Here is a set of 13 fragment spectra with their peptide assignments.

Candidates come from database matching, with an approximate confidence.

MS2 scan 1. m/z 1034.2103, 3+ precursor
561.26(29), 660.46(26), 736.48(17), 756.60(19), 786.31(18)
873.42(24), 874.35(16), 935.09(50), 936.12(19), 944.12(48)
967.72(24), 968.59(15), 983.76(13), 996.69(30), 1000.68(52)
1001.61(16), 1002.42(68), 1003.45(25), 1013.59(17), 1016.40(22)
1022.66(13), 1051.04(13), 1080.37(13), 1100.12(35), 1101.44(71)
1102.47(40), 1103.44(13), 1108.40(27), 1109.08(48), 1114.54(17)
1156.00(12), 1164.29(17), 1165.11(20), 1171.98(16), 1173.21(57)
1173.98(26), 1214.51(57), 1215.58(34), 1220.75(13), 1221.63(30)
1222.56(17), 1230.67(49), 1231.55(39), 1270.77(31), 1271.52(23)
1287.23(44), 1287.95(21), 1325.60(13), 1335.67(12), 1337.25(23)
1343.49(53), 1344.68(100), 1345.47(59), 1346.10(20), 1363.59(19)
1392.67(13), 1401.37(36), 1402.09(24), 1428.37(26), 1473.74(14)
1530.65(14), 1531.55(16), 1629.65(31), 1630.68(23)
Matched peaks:
y5+: 561.26
y6+: 660.46
y8+: 873.42
y9+: 1002.42
y10+: 1101.44
y11+: 1214.51
y12+: 1343.49
y13++: 736.48
y14++: 786.31
y19++: 1080.37
y20++: 1109.08
y21++: 1173.21
y22++: 1230.67
y23++: 1287.23
y24++: 1344.68
y25++: 1401.37
y26+++: 967.72
y27+++: 996.69
b14+: 1530.65
b15+: 1629.65
b17++: 944.12
b18++: 1000.68
b20++: 1114.54
b21++: 1171.98
b23++: 1270.77
b25++: 1363.59
b26++: 1428.37
y12-H2O+: 1325.60
y24-H2O++: 1335.67
b22++ or y22-H2O++: 1221.63
y8+ iso1: 874.35
y9+ iso1: 1003.45
y10+ iso1: 1102.47
y11+ iso1: 1215.58
b14+ iso1: 1531.55
b15+ iso1: 1630.68
Plausible peptides:
#1 ISVLDLDEGTTKEEVKEIVENVVGEEVK (99%)
Elemental formula: C134H226N32O51 | Precursor error: +0.5 ppm | Cleavages seen: 21 of 27 | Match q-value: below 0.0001 | Observed mass: 3099.609 Da | Order not fixed by the main ion series: T10-E14, G24-E25, V27-K28

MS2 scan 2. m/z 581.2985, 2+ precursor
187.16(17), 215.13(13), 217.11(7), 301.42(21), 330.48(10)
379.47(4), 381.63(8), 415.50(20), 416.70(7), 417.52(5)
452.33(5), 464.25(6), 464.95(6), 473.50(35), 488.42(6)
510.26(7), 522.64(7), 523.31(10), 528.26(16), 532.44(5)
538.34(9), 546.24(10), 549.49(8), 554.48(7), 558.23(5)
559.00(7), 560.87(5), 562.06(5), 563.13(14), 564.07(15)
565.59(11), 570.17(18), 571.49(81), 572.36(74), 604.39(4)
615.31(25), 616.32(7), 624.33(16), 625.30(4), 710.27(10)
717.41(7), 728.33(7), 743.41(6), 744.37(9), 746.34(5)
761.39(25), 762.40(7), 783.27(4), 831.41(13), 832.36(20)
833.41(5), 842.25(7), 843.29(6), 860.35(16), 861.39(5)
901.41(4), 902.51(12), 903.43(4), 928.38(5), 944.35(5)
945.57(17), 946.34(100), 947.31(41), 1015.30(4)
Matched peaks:
y4+: 452.33
y5+: 523.31
y6+: 624.33
y7+: 761.39
y8+: 832.36
y9+: 945.57
y9++: 473.50
b2+: 217.11
b5+: 538.34
b7+: 710.27
b10+: 1015.30
y2-NH3+: 187.16
y7-H2O+: 743.41
y7-NH3+: 744.37
a5+: 510.26
y6+ iso1: 625.30
y7+ iso1: 762.40
y8+ iso1: 833.41
Plausible peptides:
#1 SELAHTAFTGK (98%)
Elemental formula: C51H80N14O17 | Precursor error: -0.1 ppm | Cleavages seen: 7 of 10 | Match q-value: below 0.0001 | Observed mass: 1160.582 Da | Order not fixed by the main ion series: S1-E2, F8-G10

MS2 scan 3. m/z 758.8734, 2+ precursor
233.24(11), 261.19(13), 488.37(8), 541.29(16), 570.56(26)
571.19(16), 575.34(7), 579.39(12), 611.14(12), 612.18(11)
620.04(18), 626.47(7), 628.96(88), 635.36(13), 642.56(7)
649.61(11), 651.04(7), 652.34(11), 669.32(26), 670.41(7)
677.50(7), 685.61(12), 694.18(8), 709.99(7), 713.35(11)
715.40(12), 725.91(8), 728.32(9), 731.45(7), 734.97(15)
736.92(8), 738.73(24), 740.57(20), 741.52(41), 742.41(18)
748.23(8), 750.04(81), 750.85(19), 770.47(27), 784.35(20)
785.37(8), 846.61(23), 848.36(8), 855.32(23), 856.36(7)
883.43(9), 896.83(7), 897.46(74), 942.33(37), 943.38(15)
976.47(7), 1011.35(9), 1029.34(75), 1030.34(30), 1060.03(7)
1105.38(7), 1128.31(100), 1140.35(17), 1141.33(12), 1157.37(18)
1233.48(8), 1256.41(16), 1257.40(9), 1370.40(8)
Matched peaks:
y4+: 541.29
y5+: 669.32
y6+: 784.35
y7+: 855.32
y8+: 942.33
y9+: 1029.34
y10+: 1157.37
y10++: 579.39
y11+: 1256.41
y11++: 628.96
b2+: 261.19
b4+: 488.37
b5+: 575.34
b8+: 848.36
b9+: 976.47
b10+: 1105.38
b11+: 1233.48
b12+: 1370.40
y9-H2O+: 1011.35
y10-NH3+: 1140.35
b7-H2O+: 715.40
a2+: 233.24
y12++ or b12++: 685.61
parent-H2O++: 750.04
y5+ iso1: 670.41
y6+ iso1: 785.37
y7+ iso1: 856.36
y8+ iso1: 943.38
y9+ iso1: 1030.34
y10-NH3+ iso1: 1141.33
y11+ iso1: 1257.40
Plausible peptides:
#1 FIVQSSADQEQHK (99%)
Elemental formula: C65H101N19O23 | Precursor error: +0.3 ppm | Cleavages seen: 11 of 12 | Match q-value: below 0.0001 | Observed mass: 1515.732 Da | Order not fixed by the main ion series: F1-I2

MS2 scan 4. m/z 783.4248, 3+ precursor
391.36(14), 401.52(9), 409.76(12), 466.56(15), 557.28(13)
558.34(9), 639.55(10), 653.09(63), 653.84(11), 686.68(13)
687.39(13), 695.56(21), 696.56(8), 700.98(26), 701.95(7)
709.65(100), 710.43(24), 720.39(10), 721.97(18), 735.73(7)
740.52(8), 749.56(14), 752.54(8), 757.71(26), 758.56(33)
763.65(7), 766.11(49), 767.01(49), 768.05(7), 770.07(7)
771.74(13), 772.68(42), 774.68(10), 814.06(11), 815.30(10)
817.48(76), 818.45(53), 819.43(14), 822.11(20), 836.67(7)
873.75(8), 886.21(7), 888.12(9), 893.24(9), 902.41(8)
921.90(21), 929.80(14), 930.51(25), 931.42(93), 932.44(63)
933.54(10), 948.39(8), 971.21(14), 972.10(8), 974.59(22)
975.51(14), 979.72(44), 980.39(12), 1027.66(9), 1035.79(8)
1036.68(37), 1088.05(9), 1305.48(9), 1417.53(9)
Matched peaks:
y5+: 557.28
y6+: 720.39
y7+: 817.48
y8+: 931.42
y14++: 822.11
y17++: 979.72
b3+: 391.36
b8+: 948.39
b11++: 653.09
b12+: 1417.53
b12++: 709.65
b17++: 974.59
b19++: 1088.05
y8+ iso1: 932.44
Plausible peptides:
#1 NYIVSELEKNNINPYGVILR (99%)
Elemental formula: C106H170N28O32 | Precursor error: -0.4 ppm | Cleavages seen: 10 of 19 | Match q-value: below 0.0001 | Observed mass: 2347.253 Da | Order not fixed by the main ion series: N1-I3, V4-E6, L7-E8, K9-N11, G16-V17

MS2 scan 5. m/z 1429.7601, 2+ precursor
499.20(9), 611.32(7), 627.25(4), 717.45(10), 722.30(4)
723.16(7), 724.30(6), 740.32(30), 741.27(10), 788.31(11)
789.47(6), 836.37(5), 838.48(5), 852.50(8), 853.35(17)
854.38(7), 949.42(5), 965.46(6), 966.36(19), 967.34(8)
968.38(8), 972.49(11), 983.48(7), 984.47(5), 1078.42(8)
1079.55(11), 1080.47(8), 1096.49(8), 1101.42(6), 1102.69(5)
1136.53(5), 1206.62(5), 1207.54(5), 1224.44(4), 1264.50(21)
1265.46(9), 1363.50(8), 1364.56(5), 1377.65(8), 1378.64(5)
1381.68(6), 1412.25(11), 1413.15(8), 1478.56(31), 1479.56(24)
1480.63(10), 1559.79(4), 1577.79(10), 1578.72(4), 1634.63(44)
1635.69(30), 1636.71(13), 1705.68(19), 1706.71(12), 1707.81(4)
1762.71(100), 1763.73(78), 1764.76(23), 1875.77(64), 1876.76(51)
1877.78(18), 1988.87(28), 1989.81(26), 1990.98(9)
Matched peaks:
y8+: 788.31
y10+: 972.49
y11+: 1101.42
y13+: 1377.65
y14+: 1478.56
y14++: 740.32
y15+: 1577.79
y16+: 1634.63
y17+: 1705.68
y18+: 1762.71
y19+: 1875.77
y20+: 1988.87
b9+: 983.48
b10+: 1096.49
b12+: 1224.44
b9-H2O+: 965.46
b9-NH3+: 966.36
b10-H2O+: 1078.42
b11-NH3+: 1136.53
b12-NH3+: 1207.54
b14-NH3+: 1363.50
y17++ or b8-NH3+: 853.35
b13-NH3+ or y12+: 1264.50
b9-NH3+ iso1: 967.34
b9+ iso1: 984.47
b14-NH3+ iso1: 1364.56
y13+ iso1: 1378.64
y14+ iso1: 1479.56
y15+ iso1: 1578.72
y16+ iso1: 1635.69
y17+ iso1: 1706.71
y18+ iso1: 1763.73
y19+ iso1: 1876.76
y20+ iso1: 1989.81
Plausible peptides:
#1 QSANDQLLIIGAGVTLYEALAAADELAK (90%)
Elemental formula: C126H208N32O43 | Precursor error: -0.6 ppm | Cleavages seen: 11 of 27 | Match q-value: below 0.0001 | Observed mass: 2857.506 Da | Order not fixed by the main ion series: Q1-L8, L16-Y17, A19-L20, A21-K28

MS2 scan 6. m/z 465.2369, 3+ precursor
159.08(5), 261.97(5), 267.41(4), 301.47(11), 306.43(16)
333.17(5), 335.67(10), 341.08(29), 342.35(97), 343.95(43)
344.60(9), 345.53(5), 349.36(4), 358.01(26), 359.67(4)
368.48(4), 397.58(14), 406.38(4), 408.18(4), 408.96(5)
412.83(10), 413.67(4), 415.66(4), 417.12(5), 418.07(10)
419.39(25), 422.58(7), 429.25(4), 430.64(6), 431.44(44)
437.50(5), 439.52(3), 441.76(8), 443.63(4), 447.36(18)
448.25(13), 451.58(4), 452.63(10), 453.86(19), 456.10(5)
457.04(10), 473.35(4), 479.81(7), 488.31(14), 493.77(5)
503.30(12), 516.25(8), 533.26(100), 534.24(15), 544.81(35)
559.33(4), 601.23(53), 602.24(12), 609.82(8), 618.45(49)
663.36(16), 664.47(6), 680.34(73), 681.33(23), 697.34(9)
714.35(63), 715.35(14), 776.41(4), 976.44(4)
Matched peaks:
y4+: 533.26
y5+: 680.34
y5++: 341.08
y6++: 397.58
y9++: 618.45
b4+: 473.35
b5+: 601.23
b5++: 301.47
b6+: 714.35
b6++: 358.01
b7++: 431.44
b8++: 488.31
b9++: 544.81
y5-NH3+: 663.36
y6-NH3+: 776.41
b4-NH3+: 456.10
b6-NH3+: 697.34
y4+ iso1: 534.24
b5+ iso1: 602.24
y5-NH3+ iso1: 664.47
y5+ iso1: 681.33
b6+ iso1: 715.35
Plausible peptides:
#1 SAWQQIFNLMR (90%)
Elemental formula: C63H96N18O16S | Precursor error: -6.0 ppm | Cleavages seen: 7 of 10 | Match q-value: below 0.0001 | Observed mass: 1392.689 Da | Order not fixed by the main ion series: S1-A2, W3-Q4, M10-R11

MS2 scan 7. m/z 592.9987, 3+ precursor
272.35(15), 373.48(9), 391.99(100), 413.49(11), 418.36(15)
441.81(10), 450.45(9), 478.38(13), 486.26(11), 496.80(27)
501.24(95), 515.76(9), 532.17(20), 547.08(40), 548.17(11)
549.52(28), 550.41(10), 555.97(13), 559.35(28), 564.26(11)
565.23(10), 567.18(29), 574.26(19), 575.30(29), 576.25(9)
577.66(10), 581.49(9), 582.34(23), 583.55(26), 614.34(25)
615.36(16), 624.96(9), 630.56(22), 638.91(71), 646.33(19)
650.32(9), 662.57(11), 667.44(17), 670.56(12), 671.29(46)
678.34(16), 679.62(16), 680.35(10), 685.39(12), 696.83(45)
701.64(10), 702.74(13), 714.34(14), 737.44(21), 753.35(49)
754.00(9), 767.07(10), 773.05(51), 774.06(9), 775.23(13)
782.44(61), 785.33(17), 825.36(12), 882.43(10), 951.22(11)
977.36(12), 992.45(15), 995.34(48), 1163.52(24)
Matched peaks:
y5+: 501.24
y6+: 614.34
y7+: 685.39
y8+: 782.44
y8++: 391.99
y10++: 496.80
y13++: 646.33
y14++: 696.83
y15++: 753.35
b5+: 486.26
b7+: 714.34
b8+: 785.33
b9+: 882.43
b9++: 441.81
b11++: 547.08
b12+: 1163.52
b12++: 582.34
b13++: 638.91
b14++ or y7-H2O+: 667.44
Plausible peptides:
#1 DGVLTVEAPLPALGAPEK (99%)
Elemental formula: C80H133N19O26 | Precursor error: +4.1 ppm | Cleavages seen: 10 of 17 | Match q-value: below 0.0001 | Observed mass: 1775.974 Da | Order not fixed by the main ion series: D1-V3, V6-E7, G14-K18

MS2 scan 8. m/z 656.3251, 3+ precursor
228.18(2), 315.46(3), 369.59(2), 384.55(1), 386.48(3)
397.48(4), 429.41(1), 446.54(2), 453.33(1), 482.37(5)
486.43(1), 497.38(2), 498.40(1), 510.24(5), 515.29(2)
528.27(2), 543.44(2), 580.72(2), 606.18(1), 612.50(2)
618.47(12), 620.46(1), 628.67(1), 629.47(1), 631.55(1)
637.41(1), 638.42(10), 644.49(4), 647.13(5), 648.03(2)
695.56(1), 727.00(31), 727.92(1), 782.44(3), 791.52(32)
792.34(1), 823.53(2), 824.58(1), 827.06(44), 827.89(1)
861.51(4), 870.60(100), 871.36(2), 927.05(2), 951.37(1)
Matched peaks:
y13++: 727.00
y14++: 791.52
y14+++: 528.27
y15++: 827.06
y16++: 870.60
y17++: 927.05
y17+++: 618.47
b4+: 315.46
b5+: 386.48
y14-H2O++: 782.44
y16-H2O++: 861.51
Plausible peptides:
#1 GGISAEPVSEEDATSYVKK (90%)
Elemental formula: C84H135N21O33 | Precursor error: +0.2 ppm | Cleavages seen: 5 of 18 | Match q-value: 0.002 | Observed mass: 1965.953 Da | Order not fixed by the main ion series: P7-K19

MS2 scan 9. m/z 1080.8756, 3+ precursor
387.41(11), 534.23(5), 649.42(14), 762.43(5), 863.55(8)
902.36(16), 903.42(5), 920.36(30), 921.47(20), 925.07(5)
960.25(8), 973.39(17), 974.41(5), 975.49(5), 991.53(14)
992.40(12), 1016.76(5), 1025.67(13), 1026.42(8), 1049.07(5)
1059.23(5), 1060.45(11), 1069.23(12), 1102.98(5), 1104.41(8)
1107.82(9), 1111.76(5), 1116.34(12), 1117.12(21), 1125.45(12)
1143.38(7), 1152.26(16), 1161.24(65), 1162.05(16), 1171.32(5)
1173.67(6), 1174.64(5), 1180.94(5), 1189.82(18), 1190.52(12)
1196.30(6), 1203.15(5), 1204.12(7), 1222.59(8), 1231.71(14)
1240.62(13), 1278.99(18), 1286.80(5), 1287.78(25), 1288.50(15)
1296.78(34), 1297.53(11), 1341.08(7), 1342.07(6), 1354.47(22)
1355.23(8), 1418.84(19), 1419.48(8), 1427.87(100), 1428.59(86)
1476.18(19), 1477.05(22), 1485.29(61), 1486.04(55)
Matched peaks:
y3+: 387.41
y4+: 534.23
y5+: 649.42
y6+: 762.43
y7+: 863.55
y8+: 920.36
y9+: 991.53
b20++: 1025.67
b21++: 1069.23
b22++: 1125.45
b23++: 1161.24
b24++: 1189.82
b25++: 1240.62
b26++: 1296.78
b27++: 1354.47
b28++: 1427.87
b29++: 1485.29
y11-H2O+: 1173.67
y12-H2O+: 1286.80
b12-NH3+: 1222.59
b19-H2O++: 960.25
b20-H2O++: 1016.76
b23-H2O++: 1152.26
b28-H2O++: 1418.84
y12-NH3+ or b26-H2O++: 1287.78
y14+ or b29-NH3++: 1477.05
y8+ iso1: 921.47
Plausible peptides:
#1 NDANPATHAFVTSPELVTALSIAGTLDFDPR (90%)
Elemental formula: C143H222N38O48 | Precursor error: -1.5 ppm | Cleavages seen: 10 of 30 | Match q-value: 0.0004 | Observed mass: 3239.605 Da | Order not fixed by the main ion series: N1-L20, P30-R31

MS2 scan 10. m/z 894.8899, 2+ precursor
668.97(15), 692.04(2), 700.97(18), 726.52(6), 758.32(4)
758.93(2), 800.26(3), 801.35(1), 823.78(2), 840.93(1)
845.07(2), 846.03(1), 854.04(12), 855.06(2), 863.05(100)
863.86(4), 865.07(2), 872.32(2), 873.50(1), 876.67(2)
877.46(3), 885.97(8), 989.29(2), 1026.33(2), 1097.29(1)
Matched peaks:
y6+: 800.26
y11++: 700.97
y12++: 758.32
parent-H2O++: 885.97
y6+ iso1: 801.35
Plausible peptides:
#1 GTDDM(ox)RAPEHTHYSR (90%)
Elemental formula: C72H109N25O27S | Precursor error: +0.4 ppm | Cleavages seen: 3 of 14 | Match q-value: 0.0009 | Observed mass: 1787.765 Da | Order not fixed by the main ion series: G1-D3, M5-E9, H10-R15

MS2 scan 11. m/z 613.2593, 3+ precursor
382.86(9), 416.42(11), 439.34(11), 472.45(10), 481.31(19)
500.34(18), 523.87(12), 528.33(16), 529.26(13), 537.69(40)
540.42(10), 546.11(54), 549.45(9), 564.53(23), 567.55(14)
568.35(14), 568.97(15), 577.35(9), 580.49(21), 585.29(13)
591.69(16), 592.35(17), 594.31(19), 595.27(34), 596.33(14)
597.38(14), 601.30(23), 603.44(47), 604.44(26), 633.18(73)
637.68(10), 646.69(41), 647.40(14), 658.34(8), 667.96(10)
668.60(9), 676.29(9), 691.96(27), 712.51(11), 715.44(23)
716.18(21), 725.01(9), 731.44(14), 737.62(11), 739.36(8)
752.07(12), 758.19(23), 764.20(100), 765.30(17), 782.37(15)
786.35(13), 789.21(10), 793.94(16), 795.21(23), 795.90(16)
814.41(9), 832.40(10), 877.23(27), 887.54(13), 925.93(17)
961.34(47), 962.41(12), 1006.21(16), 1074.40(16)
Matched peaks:
y4+: 546.11
y6+: 764.20
y7+: 877.23
y8+: 1006.21
y9++: 567.55
y13++: 752.07
y14++: 795.21
b8+: 832.40
b9+: 961.34
b9++: 481.31
b10+: 1074.40
b10++: 537.69
b11++ or y10++: 603.44
y5+ or b6+: 633.18
y11++ or b12++: 646.69
y6+ iso1: 765.30
b9+ iso1: 962.41
Plausible peptides:
#1 FTSPISAQEIMSC(mmts)C(mmts)TK (99%)
Elemental formula: C75H124N18O25S5 | Precursor error: -1.5 ppm | Cleavages seen: 7 of 15 | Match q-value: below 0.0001 | Observed mass: 1836.756 Da | Order not fixed by the main ion series: F1-T2, P4-A7, M11-S12, C13-K16

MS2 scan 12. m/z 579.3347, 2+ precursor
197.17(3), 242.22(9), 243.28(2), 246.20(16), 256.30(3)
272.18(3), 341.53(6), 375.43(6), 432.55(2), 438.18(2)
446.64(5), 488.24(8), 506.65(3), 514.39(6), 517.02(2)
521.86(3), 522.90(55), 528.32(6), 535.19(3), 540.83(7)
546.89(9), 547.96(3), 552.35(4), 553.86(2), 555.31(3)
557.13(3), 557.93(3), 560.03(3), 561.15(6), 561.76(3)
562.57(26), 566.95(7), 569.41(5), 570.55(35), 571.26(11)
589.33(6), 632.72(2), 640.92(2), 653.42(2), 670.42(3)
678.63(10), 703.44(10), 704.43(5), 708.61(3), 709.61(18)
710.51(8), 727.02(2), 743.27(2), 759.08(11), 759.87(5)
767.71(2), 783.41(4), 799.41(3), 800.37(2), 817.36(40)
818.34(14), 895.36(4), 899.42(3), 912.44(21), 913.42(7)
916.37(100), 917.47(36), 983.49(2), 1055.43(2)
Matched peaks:
y2+: 246.20
y4+: 488.24
y5+: 589.33
y6+: 703.44
y7+: 817.36
y8+: 916.37
y9++: 522.90
b2+: 242.22
b5+: 569.41
b6+: 670.42
b7+: 783.41
b8+: 912.44
b9+: 983.49
y7-H2O+: 799.41
y8-NH3+: 899.42
b4-NH3+: 438.18
b5-NH3+: 552.35
b6-NH3+: 653.42
parent-H2O++: 570.55
y6+ iso1: 704.43
y7+ iso1: 818.34
b8+ iso1: 913.42
y8+ iso1: 917.47
Plausible peptides:
#1 IKVNNTLEAR (99%)
Elemental formula: C49H88N16O16 | Precursor error: -1.4 ppm | Cleavages seen: 9 of 9 | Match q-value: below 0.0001 | Observed mass: 1156.655 Da | Order not fixed by the main ion series: none

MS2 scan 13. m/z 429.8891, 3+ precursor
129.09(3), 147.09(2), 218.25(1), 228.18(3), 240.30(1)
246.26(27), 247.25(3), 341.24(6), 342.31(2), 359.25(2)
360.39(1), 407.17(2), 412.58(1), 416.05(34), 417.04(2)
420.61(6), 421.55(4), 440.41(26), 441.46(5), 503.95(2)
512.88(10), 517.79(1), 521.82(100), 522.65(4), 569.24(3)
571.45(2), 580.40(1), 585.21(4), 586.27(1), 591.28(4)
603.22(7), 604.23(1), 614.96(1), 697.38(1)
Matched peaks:
y2+: 246.26
y5+: 591.28
b4+: 440.41
b5+: 569.24
b6+: 697.38
b9++: 521.82
b10++: 571.45
y2-H2O+: 228.18
b9-H2O++: 512.88
b4+ iso1: 441.46
Plausible peptides:
#1 RPADEKTEDVK (99%)
Elemental formula: C53H90N16O21 | Precursor error: -0.9 ppm | Cleavages seen: 5 of 10 | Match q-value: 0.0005 | Observed mass: 1286.645 Da | Order not fixed by the main ion series: R1-D4, T7-D9

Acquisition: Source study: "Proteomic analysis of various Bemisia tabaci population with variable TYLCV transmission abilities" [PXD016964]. Origin (species): Bemisia tabaci. Whole-body proteomes of nine laboratory-reared whitefly populations from two cryptic species (MEAM1 and MED) differing in their ability to transmit Tomato yellow leaf curl virus were compared. The aim was to find insect and bacterial symbiont proteins associated with efficient virus transmission, with three biological and three technical replicates per population. The digestion used trypsin. Mass spectrometer used: LTQ Orbitrap Velos. Fragment m/z values are accurate only to about 0.5.